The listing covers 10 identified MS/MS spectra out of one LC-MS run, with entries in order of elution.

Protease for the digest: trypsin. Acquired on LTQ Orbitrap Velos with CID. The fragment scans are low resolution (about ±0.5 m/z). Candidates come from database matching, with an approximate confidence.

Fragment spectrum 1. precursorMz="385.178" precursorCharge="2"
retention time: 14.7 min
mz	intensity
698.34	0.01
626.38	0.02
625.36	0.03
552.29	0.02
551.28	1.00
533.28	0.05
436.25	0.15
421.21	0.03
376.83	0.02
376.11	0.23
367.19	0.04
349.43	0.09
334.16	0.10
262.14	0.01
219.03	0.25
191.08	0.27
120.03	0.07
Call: AFDSSSR (high)
Backbone bonds with an ion: 5 of 6
Fragment annotation: y2 (262.14), y4 (436.25), y5 (551.28), y6 (698.34), b3 (334.16), b4 (421.21), y5-H2O (533.28), a2 (191.08), b2 or y4++ (219.03), precursor-H2O++ (376.11), immonium F (120.03), y5 isotope (552.29)

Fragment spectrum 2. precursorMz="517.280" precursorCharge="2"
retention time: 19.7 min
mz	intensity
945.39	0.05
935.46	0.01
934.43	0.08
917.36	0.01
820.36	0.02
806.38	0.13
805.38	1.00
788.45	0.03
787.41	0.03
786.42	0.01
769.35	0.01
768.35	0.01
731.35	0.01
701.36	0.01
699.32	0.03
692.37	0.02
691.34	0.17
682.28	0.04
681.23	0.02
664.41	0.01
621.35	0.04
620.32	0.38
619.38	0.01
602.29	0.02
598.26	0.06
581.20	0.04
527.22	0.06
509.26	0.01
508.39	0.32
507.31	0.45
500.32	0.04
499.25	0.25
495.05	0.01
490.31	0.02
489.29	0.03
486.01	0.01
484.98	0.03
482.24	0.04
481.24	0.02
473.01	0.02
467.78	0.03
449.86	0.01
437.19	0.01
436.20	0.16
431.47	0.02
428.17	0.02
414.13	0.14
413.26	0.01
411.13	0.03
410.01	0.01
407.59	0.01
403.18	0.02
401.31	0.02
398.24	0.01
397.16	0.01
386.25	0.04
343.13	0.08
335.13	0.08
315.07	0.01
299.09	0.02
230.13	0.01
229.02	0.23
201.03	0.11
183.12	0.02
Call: VENALATSTK (high)
Backbone bonds with an ion: 7 of 9
Fragment annotation: y3 (335.13), y4 (436.20), y5 (507.31), y6 (620.32), y7 (691.34), y8 (805.38), y8++ (403.18), y9 (934.43), y9++ (467.78), b2 (229.02), b3 (343.13), b4 (414.13), b5 (527.22), b6 (598.26), b7 (699.32), y5-H2O (489.29), y6-H2O (602.29), y8-H2O (787.41), b6-NH3 (581.20), b7-H2O (681.23), b7-NH3 (682.28), a2 (201.03), a4 (386.25), a5 (499.25), y4 isotope (437.19), y6 isotope (621.35), y7 isotope (692.37), y8 isotope (806.38), y9 isotope (935.46)

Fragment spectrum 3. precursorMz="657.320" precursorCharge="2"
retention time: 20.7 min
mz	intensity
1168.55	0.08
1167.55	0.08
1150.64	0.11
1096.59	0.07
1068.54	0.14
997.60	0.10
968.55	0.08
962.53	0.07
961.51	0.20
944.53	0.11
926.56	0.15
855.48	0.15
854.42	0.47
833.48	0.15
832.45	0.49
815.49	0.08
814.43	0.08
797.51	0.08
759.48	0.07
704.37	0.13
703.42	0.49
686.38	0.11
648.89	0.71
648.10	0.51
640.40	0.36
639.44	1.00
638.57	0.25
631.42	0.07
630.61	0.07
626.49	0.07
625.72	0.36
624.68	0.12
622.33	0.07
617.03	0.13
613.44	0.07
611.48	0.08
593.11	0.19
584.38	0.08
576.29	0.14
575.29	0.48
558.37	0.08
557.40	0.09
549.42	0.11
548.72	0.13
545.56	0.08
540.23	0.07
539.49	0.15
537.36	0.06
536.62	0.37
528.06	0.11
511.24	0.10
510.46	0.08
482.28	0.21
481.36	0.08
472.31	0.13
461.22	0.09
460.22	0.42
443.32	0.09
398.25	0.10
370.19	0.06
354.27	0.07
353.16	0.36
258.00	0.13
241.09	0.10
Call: [Gln->pyro-Glu]-QLQEEKDNQAK (high)
Backbone bonds with an ion: 9 of 10
Fragment annotation: y4 (460.22), y5 (575.29), y6 (703.42), y7 (832.45), y8 (961.51), y8++ (481.36), y9++ (545.56), b3 (353.16), b4 (482.28), b6++ (370.19), b7 (854.42), b8 (968.55), b9 (1096.59), b10 (1167.55), b10++ (584.38), y4-NH3 (443.32), y6-NH3 (686.38), y7-H2O (814.43), a9 (1068.54), precursor-H2O++ (648.10), b3 isotope (354.27), y4 isotope (461.22), y5 isotope (576.29), y6 isotope (704.37), y7 isotope (833.48), b7 isotope (855.48), y8 isotope (962.53)

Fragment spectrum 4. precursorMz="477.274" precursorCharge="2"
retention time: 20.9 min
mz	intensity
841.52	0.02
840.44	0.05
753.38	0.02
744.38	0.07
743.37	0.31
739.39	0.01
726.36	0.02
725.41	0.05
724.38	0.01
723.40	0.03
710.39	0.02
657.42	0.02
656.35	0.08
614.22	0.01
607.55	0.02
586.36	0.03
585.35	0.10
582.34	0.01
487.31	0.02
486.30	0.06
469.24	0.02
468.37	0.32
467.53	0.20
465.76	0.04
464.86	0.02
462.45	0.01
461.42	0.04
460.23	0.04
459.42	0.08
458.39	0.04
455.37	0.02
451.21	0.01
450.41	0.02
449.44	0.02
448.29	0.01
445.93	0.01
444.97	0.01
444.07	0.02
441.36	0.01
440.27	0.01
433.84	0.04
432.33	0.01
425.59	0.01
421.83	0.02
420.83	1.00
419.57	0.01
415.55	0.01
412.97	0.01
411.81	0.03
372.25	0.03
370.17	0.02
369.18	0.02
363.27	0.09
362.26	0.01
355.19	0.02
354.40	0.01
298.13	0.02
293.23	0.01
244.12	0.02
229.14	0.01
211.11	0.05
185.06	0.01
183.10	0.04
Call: LPSAVNQPK (high)
Backbone bonds with an ion: 7 of 8
Fragment annotation: y2 (244.12), y3 (372.25), y4 (486.30), y5 (585.35), y6 (656.35), y7 (743.37), y8 (840.44), y8++ (420.83), b2 (211.11), b4 (369.18), y7-H2O (725.41), y7-H2O++ (363.27), b5-H2O (450.41), a2 (183.10), precursor-H2O++ (468.37), y4 isotope (487.31), y5 isotope (586.36), y6 isotope (657.42), y7 isotope (744.38), y8 isotope (841.52)

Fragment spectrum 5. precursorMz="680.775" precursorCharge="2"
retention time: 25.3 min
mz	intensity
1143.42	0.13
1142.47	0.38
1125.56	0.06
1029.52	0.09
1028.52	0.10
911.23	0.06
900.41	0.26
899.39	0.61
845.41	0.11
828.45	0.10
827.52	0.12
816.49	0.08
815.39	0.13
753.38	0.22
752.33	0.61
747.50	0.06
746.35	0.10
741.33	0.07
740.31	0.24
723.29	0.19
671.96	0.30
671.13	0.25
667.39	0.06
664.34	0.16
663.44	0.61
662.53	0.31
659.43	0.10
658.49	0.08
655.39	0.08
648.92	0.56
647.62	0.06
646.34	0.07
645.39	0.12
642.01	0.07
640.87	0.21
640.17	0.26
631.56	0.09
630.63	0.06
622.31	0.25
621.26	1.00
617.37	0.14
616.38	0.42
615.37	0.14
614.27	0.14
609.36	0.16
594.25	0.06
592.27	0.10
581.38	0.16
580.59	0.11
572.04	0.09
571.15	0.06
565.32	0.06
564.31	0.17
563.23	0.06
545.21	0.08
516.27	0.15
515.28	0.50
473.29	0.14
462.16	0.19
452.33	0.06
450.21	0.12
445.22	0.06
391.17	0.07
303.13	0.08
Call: AM[Oxidation]NEFMGNM[Oxidation]QR (high)
Backbone bonds with an ion: 9 of 10
Fragment annotation: y2 (303.13), y3 (450.21), y4 (564.31), y5 (621.26), y6 (752.33), y7 (899.39), y8 (1028.52), y9 (1142.47), y9++ (572.04), y10++ (645.39), b4 (462.16), b5 (609.36), b6 (740.31), b8 (911.23), y9-NH3 (1125.56), b4-NH3 (445.22), b5-NH3 (592.27), b6-NH3 (723.29), precursor-H2O++ (671.96), y4 isotope (565.32), y5 isotope (622.31), b6 isotope (741.33), y6 isotope (753.38), y7 isotope (900.41), y9 isotope (1143.42)

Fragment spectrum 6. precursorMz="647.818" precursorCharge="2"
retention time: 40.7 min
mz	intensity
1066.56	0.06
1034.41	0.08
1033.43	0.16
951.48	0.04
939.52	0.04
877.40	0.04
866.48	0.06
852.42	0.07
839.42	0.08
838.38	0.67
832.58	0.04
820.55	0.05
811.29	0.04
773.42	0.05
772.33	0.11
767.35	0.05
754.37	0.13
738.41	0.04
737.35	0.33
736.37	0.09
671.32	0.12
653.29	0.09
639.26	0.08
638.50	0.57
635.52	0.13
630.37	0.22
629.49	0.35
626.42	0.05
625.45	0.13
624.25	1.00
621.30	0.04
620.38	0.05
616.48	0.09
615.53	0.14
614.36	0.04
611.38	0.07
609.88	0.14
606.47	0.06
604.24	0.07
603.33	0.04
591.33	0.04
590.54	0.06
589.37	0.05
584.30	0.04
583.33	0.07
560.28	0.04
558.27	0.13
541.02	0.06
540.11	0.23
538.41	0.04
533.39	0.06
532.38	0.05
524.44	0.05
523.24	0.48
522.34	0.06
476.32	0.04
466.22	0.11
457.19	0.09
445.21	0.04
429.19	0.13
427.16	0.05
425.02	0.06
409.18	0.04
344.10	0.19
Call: LDDITITGGM[Oxidation]SR (high)
Backbone bonds with an ion: 9 of 11
Fragment annotation: y3 (409.18), y4 (466.22), y5 (523.24), y6 (624.25), y7 (737.35), y8 (838.38), y9 (951.48), y9++ (476.32), y10 (1066.56), b3 (344.10), b4 (457.19), b5 (558.27), b6 (671.32), b7 (772.33), b10 (1033.43), b5-H2O (540.11), b6-H2O (653.29), b7-H2O (754.37), a4 (429.19), precursor-H2O++ (638.50), y5 isotope (524.44), b5-H2O isotope (541.02), y6 isotope (625.45), y7 isotope (738.41), b7 isotope (773.42), y8 isotope (839.42), b10 isotope (1034.41)

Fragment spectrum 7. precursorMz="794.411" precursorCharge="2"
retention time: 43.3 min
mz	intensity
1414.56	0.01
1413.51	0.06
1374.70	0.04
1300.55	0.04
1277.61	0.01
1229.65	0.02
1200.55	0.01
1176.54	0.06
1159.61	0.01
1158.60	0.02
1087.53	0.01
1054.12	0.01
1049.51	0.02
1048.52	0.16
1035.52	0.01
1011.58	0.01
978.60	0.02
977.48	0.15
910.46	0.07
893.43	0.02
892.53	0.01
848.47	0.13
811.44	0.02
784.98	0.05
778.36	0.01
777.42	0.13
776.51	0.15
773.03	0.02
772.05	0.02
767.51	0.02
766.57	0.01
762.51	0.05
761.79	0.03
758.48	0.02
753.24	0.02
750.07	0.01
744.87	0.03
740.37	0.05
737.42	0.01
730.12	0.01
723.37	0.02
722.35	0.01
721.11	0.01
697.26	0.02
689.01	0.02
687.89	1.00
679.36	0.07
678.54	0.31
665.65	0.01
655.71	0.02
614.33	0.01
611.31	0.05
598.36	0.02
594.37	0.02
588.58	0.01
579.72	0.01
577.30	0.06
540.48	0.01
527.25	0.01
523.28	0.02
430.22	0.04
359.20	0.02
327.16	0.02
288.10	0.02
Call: VNPTQAEAVTM[Oxidation]AALR (high)
Backbone bonds with an ion: 11 of 14
Fragment annotation: y2 (288.10), y4 (430.22), y5 (577.30), y6 (678.54), y7 (777.42), y8 (848.47), y9 (977.48), y10 (1048.52), y11 (1176.54), y13 (1374.70), y13++ (687.89), y14++ (744.87), b6 (611.31), b7 (740.37), b8 (811.44), b9 (910.46), b13 (1300.55), b6-NH3 (594.37), b7-NH3 (723.37), y6 isotope (679.36), y7 isotope (778.36), y9 isotope (978.60), y10 isotope (1049.51)

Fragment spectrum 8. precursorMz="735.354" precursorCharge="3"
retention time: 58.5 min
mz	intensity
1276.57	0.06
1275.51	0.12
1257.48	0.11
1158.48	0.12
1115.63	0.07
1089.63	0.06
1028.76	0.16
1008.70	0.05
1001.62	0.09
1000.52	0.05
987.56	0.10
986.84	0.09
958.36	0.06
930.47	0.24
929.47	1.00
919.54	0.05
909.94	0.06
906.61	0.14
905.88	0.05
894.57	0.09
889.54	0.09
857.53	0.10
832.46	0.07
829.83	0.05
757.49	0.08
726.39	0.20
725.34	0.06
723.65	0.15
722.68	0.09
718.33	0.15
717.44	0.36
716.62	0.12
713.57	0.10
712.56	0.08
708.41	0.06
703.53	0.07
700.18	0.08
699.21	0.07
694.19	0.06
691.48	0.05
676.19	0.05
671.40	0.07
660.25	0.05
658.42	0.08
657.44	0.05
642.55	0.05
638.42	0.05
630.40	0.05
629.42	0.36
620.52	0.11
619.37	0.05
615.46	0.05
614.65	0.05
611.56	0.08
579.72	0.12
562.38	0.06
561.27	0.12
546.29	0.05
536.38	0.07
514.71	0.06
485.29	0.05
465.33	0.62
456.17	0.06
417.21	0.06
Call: GMEVENTGASISVPVGDDTLGR (high)
Backbone bonds with an ion: 13 of 21
Fragment annotation: y5 (561.27), y6 (676.19), y8 (832.46), y9 (929.47), y9++ (465.33), y10 (1028.76), y11 (1115.63), y13++ (658.42), y15++ (722.68), y17++ (829.83), y18++ (894.57), y20++ (1008.70), b4 (417.21), b5 (546.29), b6 (660.25), b9 (889.54), b11 (1089.63), b13 (1275.51), b13++ (638.42), b20++ (986.84), y15-H2O++ (713.57), b10-H2O (958.36), b12-H2O (1158.48), b12-H2O++ (579.72), b13-H2O++ (629.42), b13 isotope (1276.57)

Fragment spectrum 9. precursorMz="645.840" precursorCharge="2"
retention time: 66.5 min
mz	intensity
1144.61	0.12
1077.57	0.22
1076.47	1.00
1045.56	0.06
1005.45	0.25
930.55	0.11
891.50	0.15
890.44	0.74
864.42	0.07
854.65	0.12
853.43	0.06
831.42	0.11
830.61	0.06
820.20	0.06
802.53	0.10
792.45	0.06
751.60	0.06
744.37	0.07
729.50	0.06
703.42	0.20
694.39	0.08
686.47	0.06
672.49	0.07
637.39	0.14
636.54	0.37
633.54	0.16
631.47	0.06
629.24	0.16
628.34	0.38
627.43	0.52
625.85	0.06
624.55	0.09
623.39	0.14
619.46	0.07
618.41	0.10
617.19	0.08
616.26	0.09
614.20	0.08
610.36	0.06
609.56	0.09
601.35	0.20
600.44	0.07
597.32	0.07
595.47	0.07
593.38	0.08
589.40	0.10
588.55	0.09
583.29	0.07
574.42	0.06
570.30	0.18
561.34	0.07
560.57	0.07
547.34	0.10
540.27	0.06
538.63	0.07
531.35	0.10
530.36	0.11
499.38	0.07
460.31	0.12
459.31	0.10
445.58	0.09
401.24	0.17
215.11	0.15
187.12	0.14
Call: TLADPVFWDVK (high)
Backbone bonds with an ion: 9 of 10
Fragment annotation: y4 (547.34), y5 (694.39), y7 (890.44), y8 (1005.45), y9 (1076.47), y10++ (595.47), b2 (215.11), b4 (401.24), b6 (597.32), b7 (744.37), b8 (930.55), b9 (1045.56), b10 (1144.61), a2 (187.12), precursor-H2O++ (636.54), y7 isotope (891.50), y9 isotope (1077.57)

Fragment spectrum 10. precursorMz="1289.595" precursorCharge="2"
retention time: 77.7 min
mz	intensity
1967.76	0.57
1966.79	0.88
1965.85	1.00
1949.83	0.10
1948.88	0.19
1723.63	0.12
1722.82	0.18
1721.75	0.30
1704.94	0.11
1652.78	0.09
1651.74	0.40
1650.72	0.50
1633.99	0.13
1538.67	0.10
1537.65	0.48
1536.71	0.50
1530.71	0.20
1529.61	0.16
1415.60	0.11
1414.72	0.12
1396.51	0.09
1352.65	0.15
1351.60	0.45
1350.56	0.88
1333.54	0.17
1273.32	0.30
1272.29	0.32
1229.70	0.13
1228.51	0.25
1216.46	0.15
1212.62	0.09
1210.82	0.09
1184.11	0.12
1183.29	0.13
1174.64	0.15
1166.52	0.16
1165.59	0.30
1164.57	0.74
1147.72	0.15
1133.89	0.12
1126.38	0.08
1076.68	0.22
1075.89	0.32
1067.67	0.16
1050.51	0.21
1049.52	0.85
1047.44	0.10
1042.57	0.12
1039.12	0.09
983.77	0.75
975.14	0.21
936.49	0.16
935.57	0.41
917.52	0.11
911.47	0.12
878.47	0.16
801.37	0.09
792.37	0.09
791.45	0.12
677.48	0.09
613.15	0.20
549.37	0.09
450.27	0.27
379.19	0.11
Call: NVVDGQPFANWWDNGSNQVAFGR (high)
Backbone bonds with an ion: 17 of 22; From protein: Alpha-amylase (Q7M328)
Fragment annotation: y3 (379.19), y4 (450.27), y5 (549.37), y6 (677.48), y7 (791.45), y8 (878.47), y9 (935.57), y10 (1049.52), y11 (1164.57), y12 (1350.56), y13 (1536.71), y14 (1650.72), y15 (1721.75), y17 (1965.85), y17++ (983.77), y18++ (1047.44), y19++ (1075.89), y21++ (1183.29), b6 (613.15), b10 (1042.57), b11 (1228.51), b12 (1414.72), b13 (1529.61), y9-H2O (917.52), y12-NH3 (1333.54), y17-NH3 (1948.88), b9-NH3 (911.47), y9 isotope (936.49), y10 isotope (1050.51), y11 isotope (1165.59), b11 isotope (1229.70), y12 isotope (1351.60), b12 isotope (1415.60), y13 isotope (1537.65), y14 isotope (1651.74), y15 isotope (1722.82), y17-NH3 isotope (1949.83), y17 isotope (1966.79)